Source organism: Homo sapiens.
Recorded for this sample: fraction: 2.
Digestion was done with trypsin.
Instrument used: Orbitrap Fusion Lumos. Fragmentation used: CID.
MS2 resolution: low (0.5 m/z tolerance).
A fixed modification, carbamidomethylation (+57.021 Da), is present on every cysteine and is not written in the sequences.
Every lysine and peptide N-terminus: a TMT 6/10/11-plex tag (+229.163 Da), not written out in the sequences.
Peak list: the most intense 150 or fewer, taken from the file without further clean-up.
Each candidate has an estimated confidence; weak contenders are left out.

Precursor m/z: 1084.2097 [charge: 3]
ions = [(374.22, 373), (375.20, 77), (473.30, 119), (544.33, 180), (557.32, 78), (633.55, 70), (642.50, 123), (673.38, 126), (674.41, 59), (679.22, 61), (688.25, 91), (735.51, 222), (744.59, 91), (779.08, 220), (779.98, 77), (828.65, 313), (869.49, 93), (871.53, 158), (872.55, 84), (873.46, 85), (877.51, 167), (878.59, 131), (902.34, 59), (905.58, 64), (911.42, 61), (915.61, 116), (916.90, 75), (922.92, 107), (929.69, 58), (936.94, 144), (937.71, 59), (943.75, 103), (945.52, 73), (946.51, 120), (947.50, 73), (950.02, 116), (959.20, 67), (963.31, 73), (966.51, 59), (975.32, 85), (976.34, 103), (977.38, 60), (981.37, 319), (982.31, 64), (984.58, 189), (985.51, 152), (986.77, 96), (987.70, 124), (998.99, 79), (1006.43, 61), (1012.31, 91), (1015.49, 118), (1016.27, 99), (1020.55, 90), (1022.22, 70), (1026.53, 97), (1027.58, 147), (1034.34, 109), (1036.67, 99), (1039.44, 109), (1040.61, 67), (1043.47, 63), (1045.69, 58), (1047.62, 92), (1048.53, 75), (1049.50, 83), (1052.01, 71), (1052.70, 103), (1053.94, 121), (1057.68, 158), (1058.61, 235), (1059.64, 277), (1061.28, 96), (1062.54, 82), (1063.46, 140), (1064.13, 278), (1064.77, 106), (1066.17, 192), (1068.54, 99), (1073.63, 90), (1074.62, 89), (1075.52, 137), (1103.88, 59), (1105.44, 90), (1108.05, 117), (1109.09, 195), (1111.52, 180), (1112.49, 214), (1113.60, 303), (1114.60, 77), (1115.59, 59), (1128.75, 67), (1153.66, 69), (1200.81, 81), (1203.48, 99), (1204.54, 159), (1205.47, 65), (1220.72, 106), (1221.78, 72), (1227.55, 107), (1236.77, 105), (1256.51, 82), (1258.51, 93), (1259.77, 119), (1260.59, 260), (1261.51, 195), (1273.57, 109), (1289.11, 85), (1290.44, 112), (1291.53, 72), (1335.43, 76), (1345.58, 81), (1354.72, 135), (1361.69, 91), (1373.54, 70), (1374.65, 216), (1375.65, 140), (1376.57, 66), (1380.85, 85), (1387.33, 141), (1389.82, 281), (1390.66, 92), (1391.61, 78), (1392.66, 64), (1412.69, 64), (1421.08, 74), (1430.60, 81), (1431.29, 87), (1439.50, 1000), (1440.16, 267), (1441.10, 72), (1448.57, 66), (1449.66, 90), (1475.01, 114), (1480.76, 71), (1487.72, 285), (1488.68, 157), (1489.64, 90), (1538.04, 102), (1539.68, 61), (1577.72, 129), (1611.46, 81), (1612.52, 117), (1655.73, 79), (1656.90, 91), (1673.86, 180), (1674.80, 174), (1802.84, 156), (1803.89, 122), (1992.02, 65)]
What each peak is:
y3+ 374.22
y4+ 473.30
y5+ 544.33
y6+ 673.38
y8+ 946.51
y9+ 1075.52
y10+ 1203.48
y11+ 1260.59
y12+ 1361.69
y13+ 1448.57
y14+ 1577.72
b6+ 871.53
b7+ 984.58
b8+ 1113.60
b9+ 1273.57
b10+ 1374.65
b11+ 1487.72
b13+ 1673.86
b14+ 1802.84
b15++ 945.52
b23++ 1389.82
b24++ 1439.50
b7-H2O+ 966.51
b13-H2O++ 828.65
b17-H2O++ 1015.49
y3+ isotope 375.20
y6+ isotope 674.41
b6+ isotope 872.55
y8+ isotope 947.50
b8+ isotope 1114.60
y11+ isotope 1261.51
b10+ isotope 1375.65
b11+ isotope 1488.68
b13+ isotope 1674.80
b14+ isotope 1803.89
Best candidate: LLDSNVIECTLSVESTGQECLEAVAQR (confidence 0.99)
Mods: only the fixed ones
Calculated monoisotopic mass: 3249.6060 Da
Share of listed intensity explained: 34%
Bond coverage: 17 of 26
Species: Homo sapiens
Order not shown by the fragments: L1-V6, S12-V13, C20-L21, A25-R27